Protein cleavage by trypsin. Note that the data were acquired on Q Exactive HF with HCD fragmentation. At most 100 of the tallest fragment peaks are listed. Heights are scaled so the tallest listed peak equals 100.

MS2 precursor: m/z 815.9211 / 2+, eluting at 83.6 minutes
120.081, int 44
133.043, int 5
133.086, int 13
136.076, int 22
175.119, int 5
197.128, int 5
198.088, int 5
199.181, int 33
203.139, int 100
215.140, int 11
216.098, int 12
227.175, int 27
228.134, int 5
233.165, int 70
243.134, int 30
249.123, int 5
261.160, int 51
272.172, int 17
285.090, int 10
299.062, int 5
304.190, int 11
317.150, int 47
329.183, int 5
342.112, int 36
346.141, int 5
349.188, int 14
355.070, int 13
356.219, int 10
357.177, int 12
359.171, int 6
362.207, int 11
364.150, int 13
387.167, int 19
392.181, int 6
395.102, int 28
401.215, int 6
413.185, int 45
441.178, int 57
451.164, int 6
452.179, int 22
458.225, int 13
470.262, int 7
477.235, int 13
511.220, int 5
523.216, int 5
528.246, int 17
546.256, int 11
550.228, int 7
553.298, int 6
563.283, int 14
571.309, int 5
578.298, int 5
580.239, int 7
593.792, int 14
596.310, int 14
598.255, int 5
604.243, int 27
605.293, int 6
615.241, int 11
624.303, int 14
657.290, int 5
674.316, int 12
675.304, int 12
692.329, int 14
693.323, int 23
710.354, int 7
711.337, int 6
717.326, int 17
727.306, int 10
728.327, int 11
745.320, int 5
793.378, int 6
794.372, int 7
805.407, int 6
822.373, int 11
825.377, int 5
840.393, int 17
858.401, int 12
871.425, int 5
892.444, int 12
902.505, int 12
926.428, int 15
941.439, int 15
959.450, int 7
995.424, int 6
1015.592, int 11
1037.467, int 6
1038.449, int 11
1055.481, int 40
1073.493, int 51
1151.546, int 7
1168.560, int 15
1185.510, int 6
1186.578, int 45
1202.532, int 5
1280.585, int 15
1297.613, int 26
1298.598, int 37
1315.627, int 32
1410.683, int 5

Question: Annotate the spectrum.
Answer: 203.139 y(2), 233.165 a(2), 261.160 b(2), 1073.493 b(9), 1186.578 b(10), 120.081 imm F, 1055.481 b(9)-H2O, 1298.598 b(11)-NH3, 1315.627 b(11), 1297.613 b(11)-H2O, 693.323 b(6)-H2O, 840.393 b(7)-H2O, 941.439 b(8)-H2O, 1168.560 b(10)-H2O, 624.303 b(5), 596.310 a(5), 364.150 FTD internal, 477.235 b(4), 458.225 TNLE internal, 357.177 NLE internal, 858.401 b(7), 902.505 y(8)-H2O, 362.207 b(3), 356.219 LEL internal, 470.262 NLEL internal, 959.450 b(8), 711.337 b(6), 511.220 FTDF internal, 346.141 FTD-H2O internal, 329.183 TNL internal, 1410.683 b(12)-H2O

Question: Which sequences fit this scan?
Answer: IFTDFSFTNLELLA, 99%